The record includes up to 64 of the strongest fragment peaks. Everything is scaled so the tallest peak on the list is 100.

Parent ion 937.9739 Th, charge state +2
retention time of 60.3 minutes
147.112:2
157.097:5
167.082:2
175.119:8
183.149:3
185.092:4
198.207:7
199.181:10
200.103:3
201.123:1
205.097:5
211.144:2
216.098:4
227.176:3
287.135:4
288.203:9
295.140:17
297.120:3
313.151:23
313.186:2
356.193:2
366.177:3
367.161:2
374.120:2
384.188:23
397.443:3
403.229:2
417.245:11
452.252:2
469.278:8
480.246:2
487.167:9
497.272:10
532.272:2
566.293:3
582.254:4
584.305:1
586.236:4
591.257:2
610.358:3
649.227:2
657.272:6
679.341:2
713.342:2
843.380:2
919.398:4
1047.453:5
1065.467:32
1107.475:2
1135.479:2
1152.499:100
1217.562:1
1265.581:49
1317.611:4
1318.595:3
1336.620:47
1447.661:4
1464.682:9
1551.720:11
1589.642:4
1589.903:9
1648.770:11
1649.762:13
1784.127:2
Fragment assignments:
mz,ion
157.097,internal PS-28
167.082,internal PS-18
175.119,y1
183.149,internal LP-28
185.092,internal PS
199.181,a2
200.103,internal QA
201.123,internal LS
211.144,internal LP
216.098,internal SQ
227.176,b2
287.135,internal SQA
288.203,y2
295.140,internal PSQ-18
313.151,internal PSQ
313.186,internal QAL
384.188,internal PSQA
417.245,y3
497.272,internal PSQAL
532.272,y4
584.305,internal PSQALS
610.358,b6
649.227,internal PC[+57.0215]FDE
679.341,y5
919.398,y7-17
1047.453,y8-18
1065.467,y8
1135.479,y9-17
1152.499,y9
1265.581,y10
1336.620,y11
1447.661,y12-17
1464.682,y12
1551.720,y13
1648.770,y14
1649.762,y14 iso1
Hits:
1) ILPSQALSEPC[+57.0215]FDELR | 0.99
Modified residues: carbamidomethylation on C11
Explained intensity: 82%
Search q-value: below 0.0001
From protein: Serine/threonine kinase (A0A3Q0KQK0)
Position in protein: 397-412
Taxon: Schistosoma mansoni
Measured neutral mass: 1873.933 Da

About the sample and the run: Organism of origin: Schistosoma mansoni. Sample conditions: material: esophageal fragment; time: adult, 45 days after mouse infection. Cleavage enzyme: trypsin.